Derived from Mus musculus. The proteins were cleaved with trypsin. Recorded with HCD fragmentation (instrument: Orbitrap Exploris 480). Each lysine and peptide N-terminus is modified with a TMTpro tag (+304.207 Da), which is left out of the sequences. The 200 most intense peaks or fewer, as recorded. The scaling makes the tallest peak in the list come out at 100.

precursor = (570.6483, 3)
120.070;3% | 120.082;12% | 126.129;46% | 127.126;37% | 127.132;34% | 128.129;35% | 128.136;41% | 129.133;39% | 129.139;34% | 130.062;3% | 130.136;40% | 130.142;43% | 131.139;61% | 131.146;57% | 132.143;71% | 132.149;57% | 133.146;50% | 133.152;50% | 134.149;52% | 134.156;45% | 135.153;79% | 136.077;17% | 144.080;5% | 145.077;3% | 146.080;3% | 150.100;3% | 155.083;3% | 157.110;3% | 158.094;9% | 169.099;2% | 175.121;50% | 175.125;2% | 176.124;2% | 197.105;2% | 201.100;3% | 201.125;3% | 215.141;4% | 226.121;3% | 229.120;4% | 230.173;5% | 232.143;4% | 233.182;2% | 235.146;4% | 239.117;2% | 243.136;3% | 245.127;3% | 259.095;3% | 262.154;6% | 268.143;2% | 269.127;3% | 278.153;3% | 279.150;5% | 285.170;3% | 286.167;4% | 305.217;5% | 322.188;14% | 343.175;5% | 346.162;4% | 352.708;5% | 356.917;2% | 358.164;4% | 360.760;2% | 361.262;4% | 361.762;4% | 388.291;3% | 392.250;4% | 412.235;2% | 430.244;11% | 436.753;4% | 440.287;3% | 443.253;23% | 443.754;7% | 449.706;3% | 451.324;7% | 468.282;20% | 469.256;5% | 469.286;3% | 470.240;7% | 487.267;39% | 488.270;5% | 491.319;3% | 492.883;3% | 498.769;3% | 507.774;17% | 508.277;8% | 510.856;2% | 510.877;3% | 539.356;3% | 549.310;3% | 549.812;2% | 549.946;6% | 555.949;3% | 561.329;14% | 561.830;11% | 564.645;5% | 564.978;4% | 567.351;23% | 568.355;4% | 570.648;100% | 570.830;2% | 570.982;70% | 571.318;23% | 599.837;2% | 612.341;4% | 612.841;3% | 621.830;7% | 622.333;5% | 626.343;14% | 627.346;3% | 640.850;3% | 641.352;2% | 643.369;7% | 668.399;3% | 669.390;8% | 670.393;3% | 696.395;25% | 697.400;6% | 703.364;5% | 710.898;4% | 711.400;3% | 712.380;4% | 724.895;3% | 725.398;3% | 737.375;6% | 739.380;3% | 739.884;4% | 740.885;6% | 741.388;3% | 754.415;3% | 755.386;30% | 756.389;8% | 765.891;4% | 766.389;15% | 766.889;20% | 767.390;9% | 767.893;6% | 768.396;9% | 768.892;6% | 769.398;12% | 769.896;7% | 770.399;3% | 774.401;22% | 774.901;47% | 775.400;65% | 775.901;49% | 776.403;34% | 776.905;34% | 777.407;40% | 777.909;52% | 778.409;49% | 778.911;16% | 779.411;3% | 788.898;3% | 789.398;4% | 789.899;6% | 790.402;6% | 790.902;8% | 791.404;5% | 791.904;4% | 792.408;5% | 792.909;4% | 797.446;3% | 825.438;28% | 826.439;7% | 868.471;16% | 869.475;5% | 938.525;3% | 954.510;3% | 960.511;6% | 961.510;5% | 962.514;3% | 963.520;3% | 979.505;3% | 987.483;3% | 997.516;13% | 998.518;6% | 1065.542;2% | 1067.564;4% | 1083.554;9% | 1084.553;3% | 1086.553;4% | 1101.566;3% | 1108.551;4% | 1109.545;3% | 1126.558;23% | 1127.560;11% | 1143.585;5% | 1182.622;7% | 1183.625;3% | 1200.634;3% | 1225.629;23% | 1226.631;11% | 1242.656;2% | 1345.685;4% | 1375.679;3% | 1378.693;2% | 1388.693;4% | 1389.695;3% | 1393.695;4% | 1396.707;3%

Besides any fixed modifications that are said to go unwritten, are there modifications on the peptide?
No reportable modification.

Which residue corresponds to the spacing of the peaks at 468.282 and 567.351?
Subtraction gives 99.069, which matches the residue mass of valine (V) (99.068).

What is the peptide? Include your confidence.
YVEEIERGPASR (secure)

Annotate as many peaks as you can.
126.129: reporter ion; 127.126: reporter ion; 127.132: reporter ion; 128.129: reporter ion; 128.136: reporter ion; 129.133: reporter ion; 129.139: reporter ion; 130.136: reporter ion; 130.142: reporter ion; 131.139: reporter ion; 131.146: reporter ion; 132.143: reporter ion; 132.149: reporter ion; 133.146: reporter ion; 133.152: reporter ion; 134.149: reporter ion; 134.156: reporter ion; 135.153: reporter ion; 136.077: Imm-Y; 155.083: GP internal; 157.110: y1-H2O; 158.094: y1-NH3; 169.099: PA internal; 175.121: y1; 176.124: y1 isotope; 201.125: VE-CO internal; 215.141: EI-CO internal; 226.121: GPA internal; 229.120: VE internal; 243.136: EI internal; 245.127: y2-NH3; 259.095: EE internal; 262.154: y2; 305.217: tag ion; 322.188: y6 2+; 343.175: ERG internal; 358.164: VEE internal; 412.235: y4-H2O; 430.244: y4; 440.287: a1; 443.253: y8 2+; 443.754: y8 2+ isotope; 468.282: b1; 469.256: y5-H2O; 469.286: b1 isotope; 470.240: y5-NH3; 487.267: y5; 488.270: y5 isotope; 498.769: y9-H2O 2+; 507.774: y9 2+; 508.277: y9 2+ isotope; 539.356: a2; 564.645: precursor-H2O 3+; 564.978: precursor-H2O 3+ isotope; 567.351: b2; 568.355: b2 isotope; 570.648: precursor 3+; 570.982: precursor 3+ isotope; 571.318: precursor 3+ 2nd isotope; 612.341: b7 2+; 612.841: b7 2+ isotope; 621.830: y11 2+; 622.333: y11 2+ isotope; 626.343: y6-NH3; 627.346: y6-NH3 isotope; 640.850: b8 2+; 641.352: b8 2+ isotope; 643.369: y6; 668.399: a3; 696.395: b3; 697.400: b3 isotope; 724.895: b10 2+; 725.398: b10 2+ isotope; 755.386: y7-NH3; 756.389: y7-NH3 isotope; 797.446: a4; 825.438: b4; 826.439: b4 isotope; 868.471: y8-NH3; 869.475: y8-NH3 isotope; 938.525: b5; 997.516: y9-NH3; 998.518: y9-NH3 isotope; 1067.564: b6; 1126.558: y10-NH3; 1127.560: y10-NH3 isotope; 1143.585: y10; 1225.629: y11-NH3; 1226.631: y11-NH3 isotope; 1242.656: y11

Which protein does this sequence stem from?
KN motif and ankyrin repeat domain-containing protein 3 (Kank3, Q9Z1P7), residues 50 to 61.